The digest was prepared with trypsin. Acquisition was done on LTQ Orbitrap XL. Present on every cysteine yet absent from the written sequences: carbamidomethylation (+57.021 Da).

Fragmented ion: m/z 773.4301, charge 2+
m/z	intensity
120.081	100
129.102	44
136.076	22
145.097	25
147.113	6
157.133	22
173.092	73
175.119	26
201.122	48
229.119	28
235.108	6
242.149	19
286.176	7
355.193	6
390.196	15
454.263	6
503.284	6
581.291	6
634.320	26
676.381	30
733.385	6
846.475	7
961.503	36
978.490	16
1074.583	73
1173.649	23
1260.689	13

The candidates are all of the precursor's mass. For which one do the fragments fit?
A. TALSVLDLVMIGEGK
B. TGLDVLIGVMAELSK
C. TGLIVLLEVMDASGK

A, i.e. TALSVLDLVMIGEGK.

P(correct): 99%
Peak assignments: 129.102 y1-H2O; 145.097 a2; 147.113 y1; 173.092 b2; 201.122 LS internal; 229.119 LD internal; 286.176 b3; 355.193 b4-H2O; 390.196 y4; 454.263 b5-H2O; 503.284 y5; 634.320 y6; 733.385 y7; 846.475 y8; 961.503 y9; 1074.583 y10; 1173.649 y11; 1260.689 y12